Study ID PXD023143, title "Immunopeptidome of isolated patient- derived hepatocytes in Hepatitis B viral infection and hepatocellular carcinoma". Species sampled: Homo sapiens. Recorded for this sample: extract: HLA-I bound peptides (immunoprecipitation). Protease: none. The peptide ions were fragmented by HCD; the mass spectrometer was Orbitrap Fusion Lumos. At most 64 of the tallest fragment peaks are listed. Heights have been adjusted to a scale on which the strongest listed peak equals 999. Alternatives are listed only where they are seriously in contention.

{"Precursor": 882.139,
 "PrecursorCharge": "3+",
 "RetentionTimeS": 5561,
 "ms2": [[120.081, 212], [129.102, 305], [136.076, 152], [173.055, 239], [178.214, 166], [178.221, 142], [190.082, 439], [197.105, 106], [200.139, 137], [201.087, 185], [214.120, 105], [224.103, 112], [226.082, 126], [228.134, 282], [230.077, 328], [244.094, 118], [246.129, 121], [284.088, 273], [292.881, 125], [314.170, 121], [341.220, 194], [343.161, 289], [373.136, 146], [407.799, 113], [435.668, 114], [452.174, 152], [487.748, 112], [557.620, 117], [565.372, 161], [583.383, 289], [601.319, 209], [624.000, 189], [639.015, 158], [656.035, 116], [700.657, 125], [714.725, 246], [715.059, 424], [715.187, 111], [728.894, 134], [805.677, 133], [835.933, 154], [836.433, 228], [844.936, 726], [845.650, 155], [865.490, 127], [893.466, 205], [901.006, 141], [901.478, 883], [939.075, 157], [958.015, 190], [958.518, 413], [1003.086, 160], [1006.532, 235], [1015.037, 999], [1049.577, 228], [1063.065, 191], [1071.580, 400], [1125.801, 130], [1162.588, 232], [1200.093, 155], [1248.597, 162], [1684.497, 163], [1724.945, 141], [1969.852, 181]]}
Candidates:
1) NDITAKERFSPLTTNLINLLAENG, 0.90
PTMs: none
Molecular formula: C115H190N32O39
Calculated monoisotopic mass: 2643.3868 Da
Share of listed intensity explained: 53%
Bonds covered: 9 of 23
Organism: Homo sapiens
Order taken from the database: N1-D2, T4-S10, P11-N15, L20-E22, N23-G24
Matched peaks:
- Imm-F, 120.081
- y2-NH3, 173.055
- y2, 190.082
- internal AK, 200.139
- internal AE, 201.087
- internal EN-H2O, 226.082
- internal NL, 228.134
- b2, 230.077
- internal EN, 244.094
- internal LAE, 314.170
- internal NLI, 341.220
- b3, 343.161
- y4-NH3, 373.136
- b15-H2O 2+, 835.933
- b15-H2O 2+ 13C, 836.433
- b15 2+, 844.936
- b16 2+, 901.478
- b17 2+, 958.015
- b17 2+ 13C, 958.518
- b18-NH3 2+, 1006.532
- b18 2+, 1015.037
- b19-NH3 2+, 1063.065
- b19 2+, 1071.580
- b10, 1162.588